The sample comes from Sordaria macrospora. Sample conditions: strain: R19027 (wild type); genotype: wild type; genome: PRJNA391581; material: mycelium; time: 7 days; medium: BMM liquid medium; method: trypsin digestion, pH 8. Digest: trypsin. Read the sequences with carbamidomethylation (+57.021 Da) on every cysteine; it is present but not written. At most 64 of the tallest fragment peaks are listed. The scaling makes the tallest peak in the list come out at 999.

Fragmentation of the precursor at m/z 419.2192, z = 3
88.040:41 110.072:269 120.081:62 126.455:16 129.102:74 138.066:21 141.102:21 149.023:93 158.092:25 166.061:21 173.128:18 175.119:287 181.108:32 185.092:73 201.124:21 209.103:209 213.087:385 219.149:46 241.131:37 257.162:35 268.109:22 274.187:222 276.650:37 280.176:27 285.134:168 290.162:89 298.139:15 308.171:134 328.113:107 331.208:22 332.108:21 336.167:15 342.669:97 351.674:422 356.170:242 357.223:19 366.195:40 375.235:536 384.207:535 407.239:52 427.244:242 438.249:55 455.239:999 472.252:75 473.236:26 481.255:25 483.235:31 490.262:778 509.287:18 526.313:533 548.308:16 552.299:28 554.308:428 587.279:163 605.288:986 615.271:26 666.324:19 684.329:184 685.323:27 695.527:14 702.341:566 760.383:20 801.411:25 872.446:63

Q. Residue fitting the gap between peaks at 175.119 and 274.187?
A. The interval measures 99.068 and matches valine (V), residue mass 99.068.

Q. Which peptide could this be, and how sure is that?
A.
#1 VFHAVPDDTVR: secure

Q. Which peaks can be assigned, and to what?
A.
immonium D: 88.040
immonium H: 110.072
immonium F: 120.081
y1-NH3: 158.092
int TV-CO: 173.128
y1: 175.119
int HA-CO: 181.108
int PD-CO: 185.092
int TV: 201.124
int HA: 209.103
int PD: 213.087
a2: 219.149
y2-NH3: 257.162
y2: 274.187
int FH: 285.134
int HAV: 308.171
int PDD: 328.113
int DDT: 332.108
y6-H2O++: 342.669
y6++: 351.674
int FHA: 356.170
y3-H2O: 357.223
b3-H2O: 366.195
y3: 375.235
b3: 384.207
a4: 427.244
b4: 455.239
y4-H2O: 472.252
y4-NH3: 473.236
y4: 490.262
a5: 526.313
b5: 554.308
y5-H2O: 587.279
y5: 605.288
y6-H2O: 684.329
y6: 702.341
y7: 801.411
y8: 872.446

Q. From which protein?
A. phospholipase D (SMACR_01005, A0A8S8ZX31), residues 710 to 720.

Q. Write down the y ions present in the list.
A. y1, y2, y3, y4, y5, y6, y7 and y8.

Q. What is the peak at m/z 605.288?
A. m/z 605.288 is assigned as y5, that is, the last 5 residues (DDTVR), charge 1+.